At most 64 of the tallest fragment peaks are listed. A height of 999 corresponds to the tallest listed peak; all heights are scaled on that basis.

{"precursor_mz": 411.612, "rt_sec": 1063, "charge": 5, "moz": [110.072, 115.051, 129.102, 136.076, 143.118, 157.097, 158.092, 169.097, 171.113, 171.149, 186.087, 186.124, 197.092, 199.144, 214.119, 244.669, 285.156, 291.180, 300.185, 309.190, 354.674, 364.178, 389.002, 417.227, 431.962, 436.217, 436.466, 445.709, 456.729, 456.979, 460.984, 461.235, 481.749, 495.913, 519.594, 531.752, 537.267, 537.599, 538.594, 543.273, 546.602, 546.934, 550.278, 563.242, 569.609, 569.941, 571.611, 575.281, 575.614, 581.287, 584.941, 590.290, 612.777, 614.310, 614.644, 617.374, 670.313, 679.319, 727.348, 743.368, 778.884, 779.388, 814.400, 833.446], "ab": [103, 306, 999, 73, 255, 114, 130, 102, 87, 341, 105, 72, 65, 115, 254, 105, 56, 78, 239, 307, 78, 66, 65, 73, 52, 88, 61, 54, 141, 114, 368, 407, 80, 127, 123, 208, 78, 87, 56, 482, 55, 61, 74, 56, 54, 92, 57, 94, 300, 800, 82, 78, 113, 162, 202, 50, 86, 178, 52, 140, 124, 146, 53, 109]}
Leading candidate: GGVVNAAKEEHETDEKRGK [99%]
Modifications: none
Bond coverage: 12 of 18
Observed mass: 2053.024 Da
Residues whose order the peaks leave open: T13-D14, K16-K19
Assigned peaks: Imm-H (110.072) | b2 (115.051) | y1-H2O (129.102) | internal GV (157.097) | internal NA-CO (158.092) | internal VV-CO (171.149) | internal NA (186.087) | a3 (186.124) | internal VV (199.144) | b3 (214.119) | y4(2+) (244.669) | internal VNA (285.156) | y5-H2O(2+) (300.185) | y5(2+) (309.190) | y7(2+) (417.227) | y8(2+) (481.749) | y12(3+) (495.913) | y13(3+) (519.594) | y14(3+) (543.273) | y9(2+) (550.278) | y15(3+) (581.287) | y16(3+) (614.310) | y16(3+) M+1 (614.644) | y5 (617.374) | y11-H2O(2+) (670.313) | y11(2+) (679.319) | y12(2+) (743.368) | y13(2+) (778.884) | y13(2+) M+1 (779.388) | y14(2+) (814.400) | y7 (833.446)

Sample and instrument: The sample analysed here came from Homo sapiens. Conditions of this sample: strain: HEK293T; medium: DMEM with 10% fetal calf serum and 2 mM glutamine; method: Q Exactive, HCD, label-free. Digest: trypsin. The peptide ions were fragmented by HCD.